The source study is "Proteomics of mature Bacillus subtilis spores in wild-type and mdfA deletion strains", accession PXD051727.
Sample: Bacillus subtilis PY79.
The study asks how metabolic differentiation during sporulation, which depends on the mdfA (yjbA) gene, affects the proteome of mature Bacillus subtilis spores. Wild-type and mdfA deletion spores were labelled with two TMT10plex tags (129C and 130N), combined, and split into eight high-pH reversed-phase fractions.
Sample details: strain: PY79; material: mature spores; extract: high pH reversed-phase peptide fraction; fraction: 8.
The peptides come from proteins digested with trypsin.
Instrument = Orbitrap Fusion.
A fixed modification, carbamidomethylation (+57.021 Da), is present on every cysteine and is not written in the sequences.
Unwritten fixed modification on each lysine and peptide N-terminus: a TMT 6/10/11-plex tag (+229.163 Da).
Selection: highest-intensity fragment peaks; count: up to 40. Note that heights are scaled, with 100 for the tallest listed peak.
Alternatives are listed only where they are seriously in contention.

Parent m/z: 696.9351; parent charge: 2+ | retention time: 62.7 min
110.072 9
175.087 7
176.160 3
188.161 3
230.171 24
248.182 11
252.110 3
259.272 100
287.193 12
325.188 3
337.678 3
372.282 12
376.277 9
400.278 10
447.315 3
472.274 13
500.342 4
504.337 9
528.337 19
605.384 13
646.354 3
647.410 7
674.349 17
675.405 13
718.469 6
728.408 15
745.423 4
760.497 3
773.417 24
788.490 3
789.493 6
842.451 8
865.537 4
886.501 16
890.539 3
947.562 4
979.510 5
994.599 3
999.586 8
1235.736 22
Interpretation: GIQFITGAK, 0.99
PTMs: only the fixed ones; Molecular formula: C59[13C]8H111N13[15N]2O16; Error: +1.0 ppm; Intensity explained: 36%; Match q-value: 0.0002; Taxon: Bacillus subtilis; Precursor neutral mass: 1391.856 Da; Order taken from the database: none
Marked peaks:
ion	m/z
tag ion	230.171
b1	287.193
a2	372.282
y1	376.277
b2	400.278
y2	447.315
a3	500.342
y3	504.337
b3	528.337
y4	605.384
a4	647.410
b4	675.405
y5	718.469
a5	760.497
b5	788.490
y6	865.537
b8-H2O	999.586